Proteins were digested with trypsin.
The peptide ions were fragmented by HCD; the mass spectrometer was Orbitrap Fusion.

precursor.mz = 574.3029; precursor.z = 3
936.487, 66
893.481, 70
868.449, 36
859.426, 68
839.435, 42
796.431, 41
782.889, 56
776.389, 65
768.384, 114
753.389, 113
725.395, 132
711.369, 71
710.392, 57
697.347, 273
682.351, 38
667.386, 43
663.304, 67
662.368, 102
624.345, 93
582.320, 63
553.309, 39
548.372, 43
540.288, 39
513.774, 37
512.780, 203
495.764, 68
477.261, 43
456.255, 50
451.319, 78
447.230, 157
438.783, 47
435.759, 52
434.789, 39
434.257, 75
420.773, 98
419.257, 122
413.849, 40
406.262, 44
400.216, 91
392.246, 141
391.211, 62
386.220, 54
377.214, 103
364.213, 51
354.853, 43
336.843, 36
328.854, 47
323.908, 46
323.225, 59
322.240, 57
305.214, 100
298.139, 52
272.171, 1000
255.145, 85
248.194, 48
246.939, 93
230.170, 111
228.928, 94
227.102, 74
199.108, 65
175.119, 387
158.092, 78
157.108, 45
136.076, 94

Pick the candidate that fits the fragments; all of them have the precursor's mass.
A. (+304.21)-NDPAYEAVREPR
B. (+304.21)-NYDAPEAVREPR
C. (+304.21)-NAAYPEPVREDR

Which one? B, (+304.21)-NYDAPEAVREPR.

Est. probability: 99%
Identified fragments: 272.171 y2 | 175.119 y1 | 697.347 b3 | 512.780 y9++ | 419.257 b1 | 768.384 b4 | 305.214 tag ion | 136.076 imm Y | 255.145 y2-NH3 | 158.092 y1-NH3 | 227.102 internal PE | 936.487 y8-NH3 | 199.108 internal PE-CO | 582.320 b2 | 710.392 y6-NH3 | 298.139 internal APE | 364.213 y6++ | 456.255 internal EAVR | 157.108 y1-H2O | 477.261 y8++ | 839.435 y7-NH3 | 540.288 y4-NH3 | 553.309 internal PEAVR | 682.351 internal PEAVRE